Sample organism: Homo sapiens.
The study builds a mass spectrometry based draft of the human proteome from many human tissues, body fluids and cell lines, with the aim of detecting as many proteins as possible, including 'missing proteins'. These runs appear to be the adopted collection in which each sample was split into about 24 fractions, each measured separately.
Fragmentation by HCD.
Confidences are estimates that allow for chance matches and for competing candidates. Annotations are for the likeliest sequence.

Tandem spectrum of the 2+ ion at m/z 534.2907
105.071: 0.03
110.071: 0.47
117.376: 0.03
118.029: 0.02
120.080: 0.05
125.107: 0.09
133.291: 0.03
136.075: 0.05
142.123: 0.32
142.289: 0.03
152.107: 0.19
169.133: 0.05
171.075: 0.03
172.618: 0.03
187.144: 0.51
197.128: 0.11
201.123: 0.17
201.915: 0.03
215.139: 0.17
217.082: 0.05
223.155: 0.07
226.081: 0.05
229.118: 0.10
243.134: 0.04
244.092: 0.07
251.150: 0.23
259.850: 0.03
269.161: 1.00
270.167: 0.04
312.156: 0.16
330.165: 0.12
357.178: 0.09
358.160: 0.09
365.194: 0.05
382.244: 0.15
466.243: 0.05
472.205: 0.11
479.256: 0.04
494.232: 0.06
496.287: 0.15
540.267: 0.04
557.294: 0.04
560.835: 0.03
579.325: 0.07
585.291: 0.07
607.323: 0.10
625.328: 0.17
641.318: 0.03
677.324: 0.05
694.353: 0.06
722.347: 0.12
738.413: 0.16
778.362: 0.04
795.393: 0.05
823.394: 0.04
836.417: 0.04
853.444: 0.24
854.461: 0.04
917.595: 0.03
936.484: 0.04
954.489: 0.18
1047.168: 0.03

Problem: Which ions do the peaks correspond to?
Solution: imm(H) 110.071, a2 187.144, b2-18 197.128, int DL-28 201.123, b2 215.139, int TD 217.082, int EN-18 226.081, int DL 229.118, int LE 243.134, int EN 244.092, y2-18 251.150, y2 269.161, b3-18 312.156, b3 330.165, int LEN 357.178, int DLE 358.160, int NLH 365.194, y3 382.244, int DLEN 472.205, y4-17 479.256, int ENLH 494.232, y4 496.287, y5-18 607.323, y5 625.328, y6 738.413, y7-17 836.417, y7 853.444, b8 936.484, y8 954.489

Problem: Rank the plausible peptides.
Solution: LTDLENLHL (confidence 99%)